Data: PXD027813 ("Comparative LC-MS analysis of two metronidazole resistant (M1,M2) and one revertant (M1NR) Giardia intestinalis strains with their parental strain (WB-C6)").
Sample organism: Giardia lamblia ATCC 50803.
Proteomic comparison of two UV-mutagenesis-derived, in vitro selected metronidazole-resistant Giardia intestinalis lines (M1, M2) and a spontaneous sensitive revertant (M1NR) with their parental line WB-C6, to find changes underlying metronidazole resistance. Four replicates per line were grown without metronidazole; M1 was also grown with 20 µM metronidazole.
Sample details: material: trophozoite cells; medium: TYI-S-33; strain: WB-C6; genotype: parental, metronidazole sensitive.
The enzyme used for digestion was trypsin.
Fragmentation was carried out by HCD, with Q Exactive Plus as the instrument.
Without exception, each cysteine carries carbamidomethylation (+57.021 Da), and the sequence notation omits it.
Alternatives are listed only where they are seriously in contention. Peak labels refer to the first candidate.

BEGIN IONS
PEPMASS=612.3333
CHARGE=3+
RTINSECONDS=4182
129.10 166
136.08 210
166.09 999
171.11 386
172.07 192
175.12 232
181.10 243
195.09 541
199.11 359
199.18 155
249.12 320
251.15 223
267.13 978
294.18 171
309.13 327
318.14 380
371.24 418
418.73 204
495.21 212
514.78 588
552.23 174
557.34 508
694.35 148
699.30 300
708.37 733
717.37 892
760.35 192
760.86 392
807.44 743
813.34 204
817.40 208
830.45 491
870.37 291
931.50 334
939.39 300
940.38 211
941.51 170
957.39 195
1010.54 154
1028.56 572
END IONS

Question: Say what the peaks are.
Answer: 175.12 y1 +R; 371.24 y3 +PV; 557.34 y5 +SV; 717.37 y6 +C; 830.45 y7 +L; 931.50 y8 +T; 1028.56 y9 +P; 514.78 y9^2; 251.15 b2 +LH; 708.37 b7; 807.44 b8 +V; 1010.54 y9-18; 171.11 internal-LG; 181.10 internal-PT-18; 199.11 internal-PT

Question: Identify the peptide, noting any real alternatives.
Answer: LHADTLGVPTLCSVPVR (99%)

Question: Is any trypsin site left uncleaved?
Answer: None were missed.

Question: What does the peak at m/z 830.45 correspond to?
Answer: m/z 830.45 is labelled y7, which refers to the last 7 residues (LCSVPVR), charge 1+.